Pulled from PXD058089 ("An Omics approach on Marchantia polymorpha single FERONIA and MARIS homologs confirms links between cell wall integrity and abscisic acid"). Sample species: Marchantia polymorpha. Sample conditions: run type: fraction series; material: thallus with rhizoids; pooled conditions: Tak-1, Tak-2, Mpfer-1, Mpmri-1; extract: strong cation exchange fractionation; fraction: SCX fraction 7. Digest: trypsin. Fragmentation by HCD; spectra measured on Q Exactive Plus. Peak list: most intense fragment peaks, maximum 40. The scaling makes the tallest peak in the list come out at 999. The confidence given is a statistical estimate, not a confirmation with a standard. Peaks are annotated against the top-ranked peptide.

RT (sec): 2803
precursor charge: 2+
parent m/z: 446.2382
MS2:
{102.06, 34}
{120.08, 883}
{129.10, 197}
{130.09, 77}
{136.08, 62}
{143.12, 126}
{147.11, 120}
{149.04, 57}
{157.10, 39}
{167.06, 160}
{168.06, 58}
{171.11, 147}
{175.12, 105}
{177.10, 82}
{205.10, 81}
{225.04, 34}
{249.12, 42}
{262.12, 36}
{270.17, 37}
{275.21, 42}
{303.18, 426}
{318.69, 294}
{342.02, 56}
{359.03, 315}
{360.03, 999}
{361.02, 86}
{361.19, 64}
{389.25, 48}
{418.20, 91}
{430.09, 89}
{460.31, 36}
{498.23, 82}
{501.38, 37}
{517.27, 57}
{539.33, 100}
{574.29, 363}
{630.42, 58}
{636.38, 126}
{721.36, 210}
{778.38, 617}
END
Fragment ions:
y1: 175.12
y2: 303.18
y3: 418.20
y4: 517.27
y5: 574.29
y6: 721.36
y6++: 361.19
y7: 778.38
b2: 171.11
a2: 143.12
GV-CO internal: 129.10
GV internal: 157.10
GF-CO internal: 177.10
GF internal: 205.10
GFG internal: 262.12
immonium F: 120.08
Call: IGFGVDQR (confidence 99%)
PTMs: none
Matched intensity: 54%
Bonds covered: 7 of 7
Species: Marchantia polymorpha
Observed mass: 890.462 Da